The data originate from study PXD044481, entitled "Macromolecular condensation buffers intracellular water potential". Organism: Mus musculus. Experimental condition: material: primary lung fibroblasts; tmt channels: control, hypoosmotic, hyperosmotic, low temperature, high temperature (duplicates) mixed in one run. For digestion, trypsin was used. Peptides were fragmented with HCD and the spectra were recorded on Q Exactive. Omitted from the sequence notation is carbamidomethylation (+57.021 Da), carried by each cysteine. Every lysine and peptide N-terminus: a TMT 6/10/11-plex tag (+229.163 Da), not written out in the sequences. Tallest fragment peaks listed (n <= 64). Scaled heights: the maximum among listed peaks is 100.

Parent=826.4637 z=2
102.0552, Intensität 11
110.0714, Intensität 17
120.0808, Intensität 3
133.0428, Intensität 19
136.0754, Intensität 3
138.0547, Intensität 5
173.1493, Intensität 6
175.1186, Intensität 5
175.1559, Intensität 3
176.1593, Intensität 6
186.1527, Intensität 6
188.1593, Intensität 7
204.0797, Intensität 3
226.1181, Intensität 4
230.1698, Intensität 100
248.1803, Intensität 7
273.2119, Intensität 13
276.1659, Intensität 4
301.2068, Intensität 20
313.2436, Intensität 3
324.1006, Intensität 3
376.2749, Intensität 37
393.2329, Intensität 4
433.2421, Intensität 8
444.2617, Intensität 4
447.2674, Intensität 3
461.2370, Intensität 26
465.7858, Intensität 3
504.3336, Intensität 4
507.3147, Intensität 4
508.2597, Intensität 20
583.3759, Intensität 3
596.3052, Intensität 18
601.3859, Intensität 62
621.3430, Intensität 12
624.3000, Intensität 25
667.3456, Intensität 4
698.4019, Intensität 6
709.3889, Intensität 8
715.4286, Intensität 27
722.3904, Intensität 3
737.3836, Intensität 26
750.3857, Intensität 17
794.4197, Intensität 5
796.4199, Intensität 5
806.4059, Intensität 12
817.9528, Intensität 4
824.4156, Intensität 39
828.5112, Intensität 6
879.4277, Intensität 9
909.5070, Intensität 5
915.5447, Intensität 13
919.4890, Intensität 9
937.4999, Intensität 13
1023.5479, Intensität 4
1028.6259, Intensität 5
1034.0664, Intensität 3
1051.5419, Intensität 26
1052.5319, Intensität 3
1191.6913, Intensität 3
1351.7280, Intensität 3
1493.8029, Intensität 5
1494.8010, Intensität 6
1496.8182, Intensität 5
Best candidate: ACYLSINPQK (0.99)
Mods: only the fixed ones | Theoretical neutral mass: 1650.9169 Da | Share of listed intensity explained: 74% | Bonds covered: 9 of 9 | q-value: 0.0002 | Neutral mass: 1650.913 Da | Order not shown by the fragments: none
Peak annotations:
376.2749 y1
504.3336 y2
601.3859 y3
715.4286 y4
828.5112 y5
915.5447 y6
1028.6259 y7
1191.6913 y8
1351.7280 y9
301.2068 b1
461.2370 b2
624.3000 b3
737.3836 b4
824.4156 b5
937.4999 b6
1051.5419 b7
583.3759 y3-H2O
698.4019 y4-NH3
806.4059 b5-H2O
919.4890 b6-H2O
273.2119 a1
433.2421 a2
596.3052 a3
709.3889 a4
796.4199 a5
909.5070 a6
1023.5479 a7
817.9528 parent-NH3++
226.1181 int(PQ)
324.1006 int(CY)
133.0428 Imm-C(cam)
136.0754 Imm-Y
230.1698 tag ion